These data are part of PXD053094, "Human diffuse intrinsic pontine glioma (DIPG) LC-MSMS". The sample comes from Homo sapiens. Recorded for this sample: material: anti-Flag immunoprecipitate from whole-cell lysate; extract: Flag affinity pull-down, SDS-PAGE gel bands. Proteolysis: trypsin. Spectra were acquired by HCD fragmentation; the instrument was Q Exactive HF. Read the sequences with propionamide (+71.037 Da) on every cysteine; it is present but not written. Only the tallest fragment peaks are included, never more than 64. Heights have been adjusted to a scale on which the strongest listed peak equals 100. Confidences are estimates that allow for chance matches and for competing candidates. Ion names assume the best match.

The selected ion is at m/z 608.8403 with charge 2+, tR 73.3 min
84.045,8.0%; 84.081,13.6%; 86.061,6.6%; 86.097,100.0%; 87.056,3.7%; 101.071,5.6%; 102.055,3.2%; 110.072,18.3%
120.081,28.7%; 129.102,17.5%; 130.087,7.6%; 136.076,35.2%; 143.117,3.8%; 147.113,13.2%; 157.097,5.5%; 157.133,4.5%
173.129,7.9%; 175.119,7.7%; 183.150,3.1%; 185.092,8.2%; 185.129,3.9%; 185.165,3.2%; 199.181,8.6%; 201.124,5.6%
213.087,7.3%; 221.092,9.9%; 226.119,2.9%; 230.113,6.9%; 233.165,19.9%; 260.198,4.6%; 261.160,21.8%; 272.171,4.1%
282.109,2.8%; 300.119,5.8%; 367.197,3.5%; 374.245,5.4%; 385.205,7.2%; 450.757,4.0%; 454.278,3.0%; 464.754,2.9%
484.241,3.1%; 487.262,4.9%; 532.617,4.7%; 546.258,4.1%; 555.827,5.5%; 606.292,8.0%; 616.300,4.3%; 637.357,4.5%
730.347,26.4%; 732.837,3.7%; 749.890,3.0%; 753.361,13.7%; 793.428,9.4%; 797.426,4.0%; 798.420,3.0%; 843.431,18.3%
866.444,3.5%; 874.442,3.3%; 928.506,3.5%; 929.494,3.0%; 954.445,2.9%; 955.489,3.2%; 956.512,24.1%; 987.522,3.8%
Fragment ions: y1 (175.119) | y2 (272.171) | y4 (487.262) | y5 (616.300) | y6 (730.347) | y7 (843.431) | y8 (956.512) | b2 (261.160) | b3 (374.245) | a2 (233.165) | SP-CO internal (157.097) | SP internal (185.092) | immonium E-H2O (84.045) | immonium L/I (86.097) | immonium N (87.056) | immonium Q (101.071) | immonium E (102.055) | immonium F (120.081)
Assignment: LFLINEQSPR
Est. probability: 0.99
Calculated mass: 1215.6612 Da
Mass error: +4.0 ppm
Bond coverage: 7 of 9
Organism: Homo sapiens
Observed mass: 1215.666 Da
Order taken from the database: L1-F2, Q7-S8